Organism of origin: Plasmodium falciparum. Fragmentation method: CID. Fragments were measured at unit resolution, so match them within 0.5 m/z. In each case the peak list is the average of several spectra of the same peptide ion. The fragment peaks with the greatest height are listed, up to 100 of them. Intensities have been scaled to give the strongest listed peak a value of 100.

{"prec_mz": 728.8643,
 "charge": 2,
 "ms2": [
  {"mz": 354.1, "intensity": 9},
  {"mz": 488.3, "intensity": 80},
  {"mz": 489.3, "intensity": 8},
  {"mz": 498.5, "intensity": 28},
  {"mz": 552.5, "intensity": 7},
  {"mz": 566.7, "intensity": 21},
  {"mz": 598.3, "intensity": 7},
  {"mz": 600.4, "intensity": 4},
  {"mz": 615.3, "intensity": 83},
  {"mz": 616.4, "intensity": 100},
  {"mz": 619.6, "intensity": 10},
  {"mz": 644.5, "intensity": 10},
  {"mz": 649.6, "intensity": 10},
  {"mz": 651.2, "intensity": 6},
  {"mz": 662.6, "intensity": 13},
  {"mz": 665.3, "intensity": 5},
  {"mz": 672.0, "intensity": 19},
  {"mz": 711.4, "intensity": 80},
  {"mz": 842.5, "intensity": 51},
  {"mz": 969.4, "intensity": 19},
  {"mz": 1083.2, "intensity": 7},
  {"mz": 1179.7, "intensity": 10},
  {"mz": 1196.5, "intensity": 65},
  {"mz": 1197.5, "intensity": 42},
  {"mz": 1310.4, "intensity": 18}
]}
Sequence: Q(-17.03)NQNM(+15.99)LLQNINK
How sure: 0.99
Formula: C60H101N19O21S; Intensity explained: 69%
Identified fragments: 616.4: y5 or y10^2, 615.3: b5, 488.3: y4, 1196.5: b10, 842.5: y7, 1197.5: b10 M+1, 969.4: b8, 1310.4: b11, 354.1: b3, 489.3: y4 M+1, 552.5: y9^2, 598.3: y5-18